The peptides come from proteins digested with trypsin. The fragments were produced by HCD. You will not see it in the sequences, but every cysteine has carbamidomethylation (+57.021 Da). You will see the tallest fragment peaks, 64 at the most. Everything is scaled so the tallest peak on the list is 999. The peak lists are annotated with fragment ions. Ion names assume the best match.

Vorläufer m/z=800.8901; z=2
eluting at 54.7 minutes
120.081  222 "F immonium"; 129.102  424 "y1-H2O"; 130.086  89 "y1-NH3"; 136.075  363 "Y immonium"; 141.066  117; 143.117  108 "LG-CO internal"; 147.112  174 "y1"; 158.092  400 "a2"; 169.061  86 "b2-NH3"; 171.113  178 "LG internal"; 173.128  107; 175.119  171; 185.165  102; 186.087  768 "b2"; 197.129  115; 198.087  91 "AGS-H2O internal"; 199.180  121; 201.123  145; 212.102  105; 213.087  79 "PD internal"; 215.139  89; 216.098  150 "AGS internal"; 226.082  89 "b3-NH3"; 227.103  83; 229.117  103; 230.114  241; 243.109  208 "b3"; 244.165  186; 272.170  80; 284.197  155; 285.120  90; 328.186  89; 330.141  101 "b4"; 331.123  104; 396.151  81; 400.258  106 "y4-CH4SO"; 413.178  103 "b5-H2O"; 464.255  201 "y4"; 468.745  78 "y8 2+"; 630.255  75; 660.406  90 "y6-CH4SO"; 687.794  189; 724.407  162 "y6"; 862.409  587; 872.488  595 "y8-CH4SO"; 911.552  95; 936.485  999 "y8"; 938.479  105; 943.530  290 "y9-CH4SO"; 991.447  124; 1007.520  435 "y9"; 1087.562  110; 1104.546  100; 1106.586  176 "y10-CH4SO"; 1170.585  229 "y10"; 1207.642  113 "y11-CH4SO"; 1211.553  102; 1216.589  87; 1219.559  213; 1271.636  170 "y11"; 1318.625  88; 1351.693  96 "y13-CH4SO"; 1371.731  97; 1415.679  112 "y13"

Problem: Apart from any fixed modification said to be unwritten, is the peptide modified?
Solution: Yes. Modification list: oxidation on M13.

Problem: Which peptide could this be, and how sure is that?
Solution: NAGSTYAPDFLGM[Oxidation]LK, almost certain, 99%

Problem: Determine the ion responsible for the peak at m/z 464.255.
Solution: Peak at m/z 464.255, assigned y4: the last 4 residues (GMLK), charge 1+.